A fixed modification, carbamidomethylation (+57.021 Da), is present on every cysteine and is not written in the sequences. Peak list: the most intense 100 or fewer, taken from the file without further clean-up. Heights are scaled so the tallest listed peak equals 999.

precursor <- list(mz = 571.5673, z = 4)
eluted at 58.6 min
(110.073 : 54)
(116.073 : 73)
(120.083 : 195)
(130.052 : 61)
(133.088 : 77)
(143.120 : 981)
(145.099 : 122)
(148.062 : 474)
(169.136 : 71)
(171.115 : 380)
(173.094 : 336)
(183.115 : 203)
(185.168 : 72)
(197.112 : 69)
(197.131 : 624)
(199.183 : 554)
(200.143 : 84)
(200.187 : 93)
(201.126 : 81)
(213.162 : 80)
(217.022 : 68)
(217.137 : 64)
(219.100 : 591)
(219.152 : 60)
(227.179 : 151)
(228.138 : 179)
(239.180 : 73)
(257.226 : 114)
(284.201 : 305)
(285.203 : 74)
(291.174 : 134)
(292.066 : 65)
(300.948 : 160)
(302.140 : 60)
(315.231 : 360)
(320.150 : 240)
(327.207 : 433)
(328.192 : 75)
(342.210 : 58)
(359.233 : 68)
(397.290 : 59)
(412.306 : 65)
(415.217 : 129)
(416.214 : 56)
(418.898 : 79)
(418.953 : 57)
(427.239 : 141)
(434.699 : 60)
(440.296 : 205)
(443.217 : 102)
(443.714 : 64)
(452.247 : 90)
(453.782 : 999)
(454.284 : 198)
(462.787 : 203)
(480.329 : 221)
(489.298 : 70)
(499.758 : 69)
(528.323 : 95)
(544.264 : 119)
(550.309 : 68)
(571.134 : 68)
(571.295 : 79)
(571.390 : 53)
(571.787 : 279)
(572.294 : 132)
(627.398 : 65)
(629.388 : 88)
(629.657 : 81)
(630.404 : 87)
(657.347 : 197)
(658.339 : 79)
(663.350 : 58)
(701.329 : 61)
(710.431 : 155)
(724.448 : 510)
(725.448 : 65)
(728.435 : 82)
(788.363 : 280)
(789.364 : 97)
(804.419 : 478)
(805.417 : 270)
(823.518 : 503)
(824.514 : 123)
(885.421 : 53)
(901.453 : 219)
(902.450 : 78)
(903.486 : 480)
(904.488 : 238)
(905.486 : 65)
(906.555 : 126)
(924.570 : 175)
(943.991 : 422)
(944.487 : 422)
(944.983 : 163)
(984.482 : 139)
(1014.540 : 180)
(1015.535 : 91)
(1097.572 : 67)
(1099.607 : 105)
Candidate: GLLISSIRDNDPVVFLEHMK 99%
PTMs: none
Formula: C102H167N27O30S
Error: +13.5 ppm
Bond coverage: 9 of 19
Protein match: Alpha-ketoacid dehydrogenase subunit beta (CKN69_11245, A0A2R8A1G3)
Location: 156-175
Protein's organism: Carnobacterium divergens
Observed mass: 2282.240 Da
Order not fixed by the main ion series: G1-L2, S5-D11, P12-V13, H18-K20
Interpreted peaks: immonium H at 110.073; immonium F at 120.083; a2 at 143.120; b2 at 171.115; b3 at 284.201; b3 13C at 285.203; b4 at 397.290; y3 at 415.217; y7^2 at 452.247; y4 at 544.264; y9^2 at 550.309; y16^3 at 629.657; y5 at 657.347; y6 at 804.419; y6 13C at 805.417; b8-NH3 at 823.518; y7 at 903.486; y7 13C at 904.488; y7 13C2 at 905.486; y16^2 at 943.991; y16^2 13C at 944.487; y16^2 13C2 at 944.983; y9 at 1099.607

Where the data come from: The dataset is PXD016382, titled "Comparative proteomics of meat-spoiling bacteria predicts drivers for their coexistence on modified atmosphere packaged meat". Experimental condition: material: bacterial cells; medium: meat simulation medium; time: exponential growth phase. Proteolysis was carried out with trypsin. MS2 spectra: HCD, acquired on Q Exactive HF-X.